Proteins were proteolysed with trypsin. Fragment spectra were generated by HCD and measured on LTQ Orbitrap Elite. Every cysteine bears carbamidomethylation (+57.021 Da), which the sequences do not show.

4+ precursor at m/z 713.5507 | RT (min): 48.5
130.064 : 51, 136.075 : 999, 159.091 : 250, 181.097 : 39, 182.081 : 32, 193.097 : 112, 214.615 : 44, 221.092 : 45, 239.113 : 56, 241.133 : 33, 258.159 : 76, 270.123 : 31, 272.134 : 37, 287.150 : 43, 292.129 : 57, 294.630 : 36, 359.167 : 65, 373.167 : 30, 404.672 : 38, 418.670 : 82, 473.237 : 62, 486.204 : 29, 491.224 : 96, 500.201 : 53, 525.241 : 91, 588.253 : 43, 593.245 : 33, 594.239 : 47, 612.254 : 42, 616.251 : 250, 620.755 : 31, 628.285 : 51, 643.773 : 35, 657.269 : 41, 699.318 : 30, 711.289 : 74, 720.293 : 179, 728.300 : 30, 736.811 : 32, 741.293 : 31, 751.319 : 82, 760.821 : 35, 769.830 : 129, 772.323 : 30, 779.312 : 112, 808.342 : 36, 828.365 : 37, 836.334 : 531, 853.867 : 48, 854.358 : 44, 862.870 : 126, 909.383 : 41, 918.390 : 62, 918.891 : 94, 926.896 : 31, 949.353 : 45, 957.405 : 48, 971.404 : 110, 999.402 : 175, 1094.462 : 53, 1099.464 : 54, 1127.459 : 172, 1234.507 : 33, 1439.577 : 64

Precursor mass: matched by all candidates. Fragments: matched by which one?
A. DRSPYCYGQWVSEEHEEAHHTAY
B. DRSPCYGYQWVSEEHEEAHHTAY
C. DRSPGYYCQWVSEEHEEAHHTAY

B: DRSPCYGYQWVSEEHEEAHHTAY. How many b and y ions match? 20 for A, 23 for B and 19 for C.

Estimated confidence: 0.99
Explained peaks: 136.075 [immonium Y], 159.091 [immonium W], 182.081 [y1], 193.097 [internal YG-CO], 221.092 [internal YG], 239.113 [internal HT], 272.134 [b2], 292.129 [internal YQ], 359.167 [b3], 418.670 [b7^2], 491.224 [y4], 500.201 [b8^2], 588.253 [a5], 612.254 [y10^2], 616.251 [b5], 628.285 [y5], 657.269 [b10^2], 699.318 [y6], 711.289 [y12-H2O^2], 720.293 [y12^2], 751.319 [a6], 760.821 [y13-H2O^2], 769.830 [y13^2], 779.312 [b6], 808.342 [a7], 828.365 [y7], 836.334 [b7], 853.867 [y14-H2O^2], 862.870 [y14^2], 918.390 [y15-NH3^2], 918.891 [y15-NH3^2 13C], 926.896 [y15^2], 957.405 [y8], 971.404 [a8], 999.402 [b8], 1094.462 [y9], 1099.464 [a9], 1127.459 [b9], 1439.577 [y12]